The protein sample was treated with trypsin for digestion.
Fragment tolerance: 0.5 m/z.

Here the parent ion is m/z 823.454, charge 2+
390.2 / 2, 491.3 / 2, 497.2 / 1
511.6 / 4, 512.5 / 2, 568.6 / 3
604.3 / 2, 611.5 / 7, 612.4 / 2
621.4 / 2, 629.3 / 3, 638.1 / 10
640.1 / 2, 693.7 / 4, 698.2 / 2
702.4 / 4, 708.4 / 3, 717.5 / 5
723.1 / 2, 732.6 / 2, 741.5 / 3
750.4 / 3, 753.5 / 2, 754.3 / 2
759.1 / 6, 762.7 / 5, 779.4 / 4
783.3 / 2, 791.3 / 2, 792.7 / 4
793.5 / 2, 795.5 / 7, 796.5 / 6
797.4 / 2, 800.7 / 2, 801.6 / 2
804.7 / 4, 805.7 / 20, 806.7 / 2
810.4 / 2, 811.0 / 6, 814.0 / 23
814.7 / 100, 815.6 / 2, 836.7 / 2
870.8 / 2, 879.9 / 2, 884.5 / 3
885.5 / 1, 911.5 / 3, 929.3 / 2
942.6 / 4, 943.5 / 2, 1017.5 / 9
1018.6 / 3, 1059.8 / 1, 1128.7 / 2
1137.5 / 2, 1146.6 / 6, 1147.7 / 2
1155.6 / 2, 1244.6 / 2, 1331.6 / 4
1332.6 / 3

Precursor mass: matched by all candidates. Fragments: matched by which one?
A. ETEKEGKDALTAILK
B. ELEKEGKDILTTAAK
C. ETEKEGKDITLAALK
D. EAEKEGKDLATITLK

Candidate B.

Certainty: high, 99%
Fragment ions:
m/z 604.3: y_6
m/z 717.5: y_7
m/z 1017.5: y_10
m/z 1146.6: y_11
m/z 638.1: y_12 2+
m/z 702.4: y_13 2+
m/z 759.1: y_14 2+
m/z 629.3: b_5
m/z 1155.6: b_10
m/z 942.6: y_9-H2O
m/z 911.5: b_8-H2O
m/z 814.7: prec-H2O 2+
m/z 1018.6: y_10 iso1
m/z 1147.7: y_11 iso1